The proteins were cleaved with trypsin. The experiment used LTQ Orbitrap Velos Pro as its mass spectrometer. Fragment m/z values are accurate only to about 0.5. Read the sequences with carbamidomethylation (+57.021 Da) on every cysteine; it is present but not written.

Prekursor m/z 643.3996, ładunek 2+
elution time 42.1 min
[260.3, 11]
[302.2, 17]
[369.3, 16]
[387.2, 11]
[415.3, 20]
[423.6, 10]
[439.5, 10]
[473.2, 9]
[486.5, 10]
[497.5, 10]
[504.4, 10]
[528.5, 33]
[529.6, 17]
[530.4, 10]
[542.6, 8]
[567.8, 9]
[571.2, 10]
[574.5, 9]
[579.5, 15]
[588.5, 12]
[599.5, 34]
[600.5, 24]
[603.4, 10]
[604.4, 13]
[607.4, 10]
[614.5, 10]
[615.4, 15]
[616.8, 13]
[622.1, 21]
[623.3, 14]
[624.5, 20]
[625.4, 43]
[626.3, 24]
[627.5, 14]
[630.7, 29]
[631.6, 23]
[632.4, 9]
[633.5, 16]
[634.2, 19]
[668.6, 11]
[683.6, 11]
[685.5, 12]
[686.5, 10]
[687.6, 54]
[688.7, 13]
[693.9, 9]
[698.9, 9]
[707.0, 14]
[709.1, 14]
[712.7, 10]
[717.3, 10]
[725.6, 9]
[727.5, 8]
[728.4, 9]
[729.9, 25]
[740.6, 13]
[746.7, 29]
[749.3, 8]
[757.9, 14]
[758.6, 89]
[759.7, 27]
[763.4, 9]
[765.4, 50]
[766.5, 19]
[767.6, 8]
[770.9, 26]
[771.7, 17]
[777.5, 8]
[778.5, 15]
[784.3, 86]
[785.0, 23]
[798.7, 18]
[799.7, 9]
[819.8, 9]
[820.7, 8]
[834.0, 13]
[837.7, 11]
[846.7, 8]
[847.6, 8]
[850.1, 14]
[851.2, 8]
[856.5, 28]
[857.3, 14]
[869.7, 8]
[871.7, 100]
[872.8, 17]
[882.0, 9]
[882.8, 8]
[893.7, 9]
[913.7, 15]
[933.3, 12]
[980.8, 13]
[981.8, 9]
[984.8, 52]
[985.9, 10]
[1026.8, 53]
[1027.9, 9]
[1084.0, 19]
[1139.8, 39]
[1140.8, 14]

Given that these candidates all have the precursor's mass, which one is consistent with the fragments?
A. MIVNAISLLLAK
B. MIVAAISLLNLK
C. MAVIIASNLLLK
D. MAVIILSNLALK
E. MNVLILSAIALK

MAVIIASNLLLK, choice C. Counting the matched b and y ions gives 3 for A, 11 for B, 17 for C, 12 for D and 6 for E.

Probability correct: 99%
Peak assignments:
y2: 260.3
y4: 486.5
y5: 600.5
y6: 687.6
y7: 758.6
y8: 871.7
y9: 984.8
y10: 1084.0
y10^2: 542.6
b4: 415.3
b5: 528.5
b6: 599.5
b9: 913.7
b10: 1026.8
b11: 1139.8
y7-H2O: 740.6
b7-H2O: 668.6
y6 13C: 688.7
y7 13C: 759.7
y8 13C: 872.8
y9 13C: 985.9
b10 13C: 1027.9
b11 13C: 1140.8